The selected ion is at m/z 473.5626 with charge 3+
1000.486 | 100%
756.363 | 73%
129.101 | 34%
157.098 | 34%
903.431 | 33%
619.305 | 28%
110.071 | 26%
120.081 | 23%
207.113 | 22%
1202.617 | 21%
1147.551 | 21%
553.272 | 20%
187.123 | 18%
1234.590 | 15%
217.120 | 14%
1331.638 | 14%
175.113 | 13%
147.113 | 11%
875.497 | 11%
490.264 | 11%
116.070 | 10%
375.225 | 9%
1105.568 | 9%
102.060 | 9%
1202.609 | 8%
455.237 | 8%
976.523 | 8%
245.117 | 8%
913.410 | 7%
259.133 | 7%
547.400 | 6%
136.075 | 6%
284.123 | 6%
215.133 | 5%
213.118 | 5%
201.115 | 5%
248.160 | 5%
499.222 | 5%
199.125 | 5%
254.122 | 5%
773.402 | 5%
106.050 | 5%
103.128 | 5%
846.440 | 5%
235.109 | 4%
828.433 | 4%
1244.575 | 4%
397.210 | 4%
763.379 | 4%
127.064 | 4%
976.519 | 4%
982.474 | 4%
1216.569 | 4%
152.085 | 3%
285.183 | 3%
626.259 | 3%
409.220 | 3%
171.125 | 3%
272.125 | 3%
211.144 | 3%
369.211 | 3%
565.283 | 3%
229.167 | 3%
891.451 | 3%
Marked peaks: {"490.264": "y4", "619.305": "y5 +E", "756.363": "y6 +H", "903.431": "y7 +F", "1000.486": "y8 +P", "1147.551": "y9 +F", "1234.590": "y10 +S", "1331.638": "y11 +P", "272.125": "b3 +SPS", "1244.575": "b11", "982.474": "y8-H2O", "565.283": "y9-H2O++", "1216.569": "y10-H2O", "157.098": "a2", "207.113": "int(SF-CO)", "235.109": "int(SF)", "626.259": "int(PFHED)", "110.071": "immonium H", "120.081": "immonium F"}
Rank 1: SPSFPFHEDVTR
Probability: 0.99
Not ruled out: none
Theoretical neutral mass: 1417.6626 Da | Precursor error: +2.4 ppm | Cleavages seen: 9 of 11 | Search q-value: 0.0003 | Residues the ladder does not order: D9-T11

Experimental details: The protein sample was treated with trypsin for digestion.